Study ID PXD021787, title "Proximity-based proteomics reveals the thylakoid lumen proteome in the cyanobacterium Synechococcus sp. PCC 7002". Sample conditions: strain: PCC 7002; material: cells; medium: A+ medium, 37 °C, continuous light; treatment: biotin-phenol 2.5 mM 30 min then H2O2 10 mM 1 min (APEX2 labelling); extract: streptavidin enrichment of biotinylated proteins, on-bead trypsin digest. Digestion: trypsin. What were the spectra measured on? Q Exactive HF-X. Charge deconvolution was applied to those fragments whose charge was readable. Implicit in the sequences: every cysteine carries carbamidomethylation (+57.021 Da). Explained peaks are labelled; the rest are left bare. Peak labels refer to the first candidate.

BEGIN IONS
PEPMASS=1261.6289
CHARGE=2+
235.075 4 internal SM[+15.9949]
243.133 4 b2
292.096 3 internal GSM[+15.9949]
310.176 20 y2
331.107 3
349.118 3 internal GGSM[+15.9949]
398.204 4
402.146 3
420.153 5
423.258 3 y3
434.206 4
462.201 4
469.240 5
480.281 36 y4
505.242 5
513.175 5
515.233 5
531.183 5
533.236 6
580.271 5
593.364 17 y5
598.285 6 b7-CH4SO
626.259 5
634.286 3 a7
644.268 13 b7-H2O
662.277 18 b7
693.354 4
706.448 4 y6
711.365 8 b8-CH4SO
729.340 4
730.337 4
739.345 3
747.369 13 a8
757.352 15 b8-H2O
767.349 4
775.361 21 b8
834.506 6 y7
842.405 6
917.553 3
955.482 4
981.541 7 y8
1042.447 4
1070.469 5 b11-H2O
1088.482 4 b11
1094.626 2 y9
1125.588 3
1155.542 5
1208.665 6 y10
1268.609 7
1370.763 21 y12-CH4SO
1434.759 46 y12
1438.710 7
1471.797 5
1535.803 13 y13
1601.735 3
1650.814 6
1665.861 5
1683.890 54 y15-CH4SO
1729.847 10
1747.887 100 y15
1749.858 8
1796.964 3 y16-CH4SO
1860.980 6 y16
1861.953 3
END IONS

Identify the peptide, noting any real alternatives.
LEAGGSM[+15.9949]LPDTPENLM[+15.9949]QIIGIYK
ID confidence: 99%
Close rivals: n/a

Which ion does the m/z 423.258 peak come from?
The m/z 423.258 peak is y3, meaning the last 3 residues (IYK), charge 1+.

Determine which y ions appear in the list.
y2, y3, y4, y5, y6, y7, y8, y9, y10, y12, y13, y15 and y16.